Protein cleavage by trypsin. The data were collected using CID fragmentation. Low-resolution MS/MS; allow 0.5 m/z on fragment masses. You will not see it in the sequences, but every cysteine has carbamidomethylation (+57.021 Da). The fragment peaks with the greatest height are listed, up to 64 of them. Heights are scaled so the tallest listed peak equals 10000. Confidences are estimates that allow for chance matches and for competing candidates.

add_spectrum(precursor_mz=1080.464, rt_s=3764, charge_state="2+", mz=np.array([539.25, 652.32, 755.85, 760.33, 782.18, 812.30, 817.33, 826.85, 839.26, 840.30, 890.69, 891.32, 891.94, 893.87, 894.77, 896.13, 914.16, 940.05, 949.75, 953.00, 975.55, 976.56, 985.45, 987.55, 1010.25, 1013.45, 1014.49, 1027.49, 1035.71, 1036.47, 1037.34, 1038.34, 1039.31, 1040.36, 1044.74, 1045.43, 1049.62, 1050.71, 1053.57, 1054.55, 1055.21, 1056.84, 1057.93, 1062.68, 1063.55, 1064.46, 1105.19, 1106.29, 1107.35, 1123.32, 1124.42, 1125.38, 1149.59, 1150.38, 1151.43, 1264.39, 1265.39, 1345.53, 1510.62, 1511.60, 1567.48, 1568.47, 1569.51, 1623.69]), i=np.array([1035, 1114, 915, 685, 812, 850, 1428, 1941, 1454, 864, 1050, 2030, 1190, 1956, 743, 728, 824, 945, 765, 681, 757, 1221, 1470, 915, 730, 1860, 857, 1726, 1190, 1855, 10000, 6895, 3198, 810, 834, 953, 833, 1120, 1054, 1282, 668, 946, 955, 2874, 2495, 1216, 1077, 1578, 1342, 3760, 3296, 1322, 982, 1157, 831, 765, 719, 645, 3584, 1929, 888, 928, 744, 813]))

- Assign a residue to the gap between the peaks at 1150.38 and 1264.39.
  The residue matching the gap of 114.01 is asparagine (N), residue mass 114.04.

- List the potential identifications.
  ADFCVGDMNLPTGPAGYSCK
Estimated confidence: almost certain

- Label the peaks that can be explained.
  - y7, 782.18
- y8, 839.26
- y10, 1037.34
- y11, 1150.38
- y12, 1264.39
- y14, 1510.62
- y14++, 755.85
- y15, 1567.48
- y18++, 987.55
- b8, 896.13
- b9, 1010.25
- b10, 1123.32
- b10-NH3, 1106.29
- y8 isotope, 840.30
- y10 isotope, 1038.34
- b10-NH3 isotope, 1107.35
- b10 isotope, 1124.42
- y11 isotope, 1151.43
- y12 isotope, 1265.39
- y14 isotope, 1511.60
- y15 isotope, 1568.47

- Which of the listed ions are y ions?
  y7, y8, y10, y11, y12, y14, y15 and y18.